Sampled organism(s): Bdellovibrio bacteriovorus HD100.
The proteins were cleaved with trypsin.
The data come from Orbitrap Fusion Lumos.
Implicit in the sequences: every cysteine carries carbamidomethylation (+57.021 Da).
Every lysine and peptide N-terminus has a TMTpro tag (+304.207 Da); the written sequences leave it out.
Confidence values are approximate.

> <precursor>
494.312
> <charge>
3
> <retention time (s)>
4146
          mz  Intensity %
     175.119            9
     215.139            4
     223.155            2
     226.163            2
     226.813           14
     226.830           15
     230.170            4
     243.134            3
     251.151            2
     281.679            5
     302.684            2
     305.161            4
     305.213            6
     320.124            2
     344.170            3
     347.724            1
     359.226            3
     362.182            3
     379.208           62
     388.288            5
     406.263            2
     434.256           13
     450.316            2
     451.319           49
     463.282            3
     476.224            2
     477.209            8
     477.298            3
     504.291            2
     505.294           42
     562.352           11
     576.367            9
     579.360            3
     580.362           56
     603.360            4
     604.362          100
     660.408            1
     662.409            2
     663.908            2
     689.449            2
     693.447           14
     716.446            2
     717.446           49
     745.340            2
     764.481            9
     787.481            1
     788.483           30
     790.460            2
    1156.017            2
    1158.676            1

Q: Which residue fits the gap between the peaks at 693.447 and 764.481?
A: The spacing of 71.034 matches alanine (A), whose residue mass is 71.037.

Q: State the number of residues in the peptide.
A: A total of 8 residues.

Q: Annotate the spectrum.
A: [(451.319, "y1"), (226.163, "y1^2"), (580.362, "y2"), (693.447, "y3"), (764.481, "y4"), (434.256, "b1"), (505.294, "b2"), (604.362, "b3"), (717.446, "b4"), (788.483, "b5"), (562.352, "y2-H2O"), (281.679, "y2-H2O^2"), (406.263, "a1"), (477.298, "a2"), (576.367, "a3"), (689.449, "a4"), (215.139, "int LE-CO"), (243.134, "int LE"), (305.213, "intact tag")]

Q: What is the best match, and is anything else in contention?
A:
1. EAVLALEK - 0.99

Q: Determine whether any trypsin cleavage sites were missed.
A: It has none.

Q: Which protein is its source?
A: Putative ribosomal protein N-acetyltransferase (Bd1164, Q6MNS3), residues 118 to 125.

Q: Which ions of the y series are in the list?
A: y1, y2, y3 and y4.